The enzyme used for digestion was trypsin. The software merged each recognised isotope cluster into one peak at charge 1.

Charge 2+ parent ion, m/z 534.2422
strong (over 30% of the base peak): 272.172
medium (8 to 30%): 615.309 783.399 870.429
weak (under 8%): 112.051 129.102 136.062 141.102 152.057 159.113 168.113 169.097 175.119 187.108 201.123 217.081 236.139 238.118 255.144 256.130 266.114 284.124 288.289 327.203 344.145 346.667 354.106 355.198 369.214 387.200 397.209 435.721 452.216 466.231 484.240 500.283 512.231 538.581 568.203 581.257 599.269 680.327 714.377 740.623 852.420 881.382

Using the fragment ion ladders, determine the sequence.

The precursor m/z of 534.2422 at charge 2+ translates to a neutral mass of 1066.470 Da.

y ladder from the C-terminus, baseline water + proton = 19.018:
y1 175.119: +156.101 = R
y2 272.172: +97.053 = P
y3 387.200: +115.028 = D
y4 500.283: +113.083 = L/I
y5 615.309: +115.026 = D
y6 714.377: +99.068 = V
y7 881.382: +167.005 = S(+79.97)
From the final y ion to the full peptide (MH+): 186.10 = perhaps W, or S + V (order unknown)

b fragments, read from the N-terminus, starting with one proton (1.007):
b2 187.108: +186.101 = perhaps S + V (order unknown)
b3 354.106: +166.998 = S(+79.97)
b5 568.203: +214.097 = perhaps D + V (order unknown)

That gives [186.101]S(ph)VDLDPR; these steps do not settle the rest. Mass does not tell L from I, so L stands for either.

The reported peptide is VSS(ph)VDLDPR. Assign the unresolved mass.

VS accounts for the 186.101 gap (calc. 186.100).
The peptide's calculated mass is 1066.470 Da.

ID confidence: confident, 99%
Interpreted peaks: {"a2": 159.113, "b2-H2O": 169.097, "y1": 175.119, "b2": 187.108, "y2-NH3": 255.144, "b3-H3PO4": 256.130, "y2": 272.172, "internal DLD": 344.145, "b3": 354.106, "b4-H3PO4": 355.198, "y3": 387.200, "y8-H3PO4++": 435.721, "y4": 500.283, "b5": 568.203, "y5": 615.309, "y6": 714.377, "y7-H3PO4": 783.399, "y8-H3PO4": 870.429, "y7": 881.382}